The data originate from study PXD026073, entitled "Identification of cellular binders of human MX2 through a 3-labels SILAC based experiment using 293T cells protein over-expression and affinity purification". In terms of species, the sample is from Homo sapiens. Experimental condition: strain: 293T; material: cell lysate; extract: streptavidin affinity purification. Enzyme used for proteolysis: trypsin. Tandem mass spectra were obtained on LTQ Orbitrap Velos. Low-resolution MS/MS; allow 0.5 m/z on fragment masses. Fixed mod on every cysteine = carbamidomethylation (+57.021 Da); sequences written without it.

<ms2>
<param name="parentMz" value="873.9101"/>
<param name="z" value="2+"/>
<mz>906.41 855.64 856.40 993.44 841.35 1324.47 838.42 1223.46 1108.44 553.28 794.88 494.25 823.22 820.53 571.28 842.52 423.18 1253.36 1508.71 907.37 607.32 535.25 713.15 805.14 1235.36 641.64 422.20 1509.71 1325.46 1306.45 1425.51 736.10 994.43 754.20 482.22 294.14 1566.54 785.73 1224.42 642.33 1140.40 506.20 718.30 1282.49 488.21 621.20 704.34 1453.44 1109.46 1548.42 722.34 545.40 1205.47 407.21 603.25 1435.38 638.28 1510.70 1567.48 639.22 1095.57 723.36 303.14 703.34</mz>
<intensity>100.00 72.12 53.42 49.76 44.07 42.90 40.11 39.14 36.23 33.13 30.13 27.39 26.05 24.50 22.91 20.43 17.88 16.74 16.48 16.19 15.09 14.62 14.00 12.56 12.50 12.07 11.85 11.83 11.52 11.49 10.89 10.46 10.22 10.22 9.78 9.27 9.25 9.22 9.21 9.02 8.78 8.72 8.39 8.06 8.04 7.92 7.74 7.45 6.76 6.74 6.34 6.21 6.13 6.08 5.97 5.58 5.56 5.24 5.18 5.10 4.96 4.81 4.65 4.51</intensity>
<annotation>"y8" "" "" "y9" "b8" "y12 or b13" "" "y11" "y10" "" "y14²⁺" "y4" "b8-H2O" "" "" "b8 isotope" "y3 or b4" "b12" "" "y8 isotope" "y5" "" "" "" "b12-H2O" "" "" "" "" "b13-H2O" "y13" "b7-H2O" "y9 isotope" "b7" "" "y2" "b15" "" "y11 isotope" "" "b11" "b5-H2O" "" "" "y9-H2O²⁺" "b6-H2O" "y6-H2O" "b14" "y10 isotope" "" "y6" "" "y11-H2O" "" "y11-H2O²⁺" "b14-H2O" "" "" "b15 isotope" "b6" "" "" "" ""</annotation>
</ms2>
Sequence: GTYTTDDSPSDIAEIR[+6.0201]
How sure: very strong, 99%
Mods: a heavy SILAC label on R16; Molecular formula: C66[13C]6H113N19O31; Share of listed intensity explained: 60%; Bond coverage: 11 of 15; Organism: Homo sapiens; Order not shown by the fragments: G1-T2, P9-S10, A13-E14